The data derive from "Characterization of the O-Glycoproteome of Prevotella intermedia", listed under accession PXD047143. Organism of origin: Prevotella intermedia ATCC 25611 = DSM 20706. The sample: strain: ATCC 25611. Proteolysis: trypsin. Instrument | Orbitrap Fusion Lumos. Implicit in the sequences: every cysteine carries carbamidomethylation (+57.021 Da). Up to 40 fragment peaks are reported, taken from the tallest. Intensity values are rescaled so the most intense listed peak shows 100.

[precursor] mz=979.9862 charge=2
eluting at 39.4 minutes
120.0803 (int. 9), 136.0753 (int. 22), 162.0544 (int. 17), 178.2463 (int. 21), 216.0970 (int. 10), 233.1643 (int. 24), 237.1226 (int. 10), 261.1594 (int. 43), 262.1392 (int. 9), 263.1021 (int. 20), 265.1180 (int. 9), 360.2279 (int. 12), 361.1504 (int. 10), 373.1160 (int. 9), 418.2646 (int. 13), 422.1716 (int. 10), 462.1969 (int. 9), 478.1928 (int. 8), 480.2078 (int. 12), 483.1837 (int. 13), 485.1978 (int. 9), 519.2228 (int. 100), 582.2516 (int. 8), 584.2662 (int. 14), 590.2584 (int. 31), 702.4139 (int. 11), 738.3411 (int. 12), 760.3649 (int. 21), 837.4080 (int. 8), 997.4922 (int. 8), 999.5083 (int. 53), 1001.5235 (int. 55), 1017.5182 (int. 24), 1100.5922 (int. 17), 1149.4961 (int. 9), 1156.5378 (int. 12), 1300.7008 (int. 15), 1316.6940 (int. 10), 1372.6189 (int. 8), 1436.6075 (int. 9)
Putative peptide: unidentified
Neutral mass: 1957.958 Da